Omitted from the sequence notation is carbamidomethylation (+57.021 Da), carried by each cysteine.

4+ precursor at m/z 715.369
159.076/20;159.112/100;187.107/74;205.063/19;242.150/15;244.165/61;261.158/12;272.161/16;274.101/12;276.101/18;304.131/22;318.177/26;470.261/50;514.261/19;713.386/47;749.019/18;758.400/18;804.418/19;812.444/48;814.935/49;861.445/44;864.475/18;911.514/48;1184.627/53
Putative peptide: SALQNAASIAGM(+15.99)VLTTECIVVDKPEPK
ID confidence: 99%
Mods: oxidation on M12; Elemental formula: C122H208N32O42S2; Calculated monoisotopic mass: 2857.4565 Da; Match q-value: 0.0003; Measured neutral mass: 2857.447 Da; Order not fixed by the main ion series: S1-A2, Q4-N5, A6-M12, T15-E17, C18-I19, D22-K23, P26-K27
Assigned peaks:
159.076/20 [b2];159.112/100 [unassigned];187.107/74 [y3^2];205.063/19 [internal GM(+15.99)];242.150/15 [internal LQ];244.165/61 [y2];261.158/12 [unassigned];272.161/16 [b3];274.101/12 [unassigned];276.101/18 [internal AGM(+15.99)];304.131/22 [internal GM(+15.99)V];318.177/26 [unassigned];470.261/50 [y4];514.261/19 [b5];713.386/47 [y6];749.019/18 [unassigned];758.400/18 [y13^2];804.418/19 [unassigned];812.444/48 [y7];814.935/49 [y14^2];861.445/44 [unassigned];864.475/18 [y15^2];911.514/48 [y8];1184.627/53 [y10]

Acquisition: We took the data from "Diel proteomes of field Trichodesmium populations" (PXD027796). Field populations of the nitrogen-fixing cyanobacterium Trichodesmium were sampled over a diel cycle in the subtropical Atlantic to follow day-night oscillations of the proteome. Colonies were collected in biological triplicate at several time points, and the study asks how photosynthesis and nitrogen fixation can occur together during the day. Recorded for this sample: organism: Trichodesmium; material: colonies of mixed morphology; setting: open ocean surface, subtropical Atlantic; extract: SDS protein extract, tryptic digest. Digest: trypsin. The data come from Q Exactive HF.